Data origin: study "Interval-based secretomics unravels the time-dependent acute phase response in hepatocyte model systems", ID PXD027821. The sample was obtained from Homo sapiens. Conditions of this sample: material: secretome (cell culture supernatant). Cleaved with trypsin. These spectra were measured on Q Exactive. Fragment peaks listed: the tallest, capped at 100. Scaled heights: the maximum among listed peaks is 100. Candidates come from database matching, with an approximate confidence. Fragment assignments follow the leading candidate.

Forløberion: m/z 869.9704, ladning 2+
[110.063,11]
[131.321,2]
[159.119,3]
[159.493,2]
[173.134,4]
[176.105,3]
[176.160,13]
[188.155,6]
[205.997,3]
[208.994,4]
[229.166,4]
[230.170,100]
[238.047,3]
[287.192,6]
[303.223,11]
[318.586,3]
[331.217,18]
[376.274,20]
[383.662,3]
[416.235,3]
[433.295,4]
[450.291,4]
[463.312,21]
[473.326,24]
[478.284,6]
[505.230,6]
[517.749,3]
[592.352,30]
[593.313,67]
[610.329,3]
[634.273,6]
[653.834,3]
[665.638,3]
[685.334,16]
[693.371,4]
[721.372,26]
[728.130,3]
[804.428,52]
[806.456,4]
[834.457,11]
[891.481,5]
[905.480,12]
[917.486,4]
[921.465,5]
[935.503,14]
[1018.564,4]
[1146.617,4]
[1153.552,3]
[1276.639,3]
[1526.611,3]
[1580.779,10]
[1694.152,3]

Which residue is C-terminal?
Lysine [K].

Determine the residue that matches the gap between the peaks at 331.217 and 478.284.
Measured gap 147.067 versus residue mass 147.068: a match to phenylalanine (F).

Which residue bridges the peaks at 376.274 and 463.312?
The residue matching the gap of 87.038 is serine (S), residue mass 87.032.

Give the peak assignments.
230.17 → cleaved tag
303.22 → a1
331.22 → b1
376.27 → y1
450.29 → a2
463.31 → y2
478.28 → b2
592.35 → y3
593.31 → b3
721.37 → b4
804.43 → y5
806.46 → a5
834.46 → b5
905.48 → y6
917.49 → b6-H2O
935.50 → b6
1018.56 → y7
1146.62 → y8
1276.64 → b9

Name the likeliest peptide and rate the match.
[+229.1629]-TFDQLTPDESK[+229.1629] (confidence 99%)

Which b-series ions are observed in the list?
b1, b2, b3, b4, b5, b6 and b9.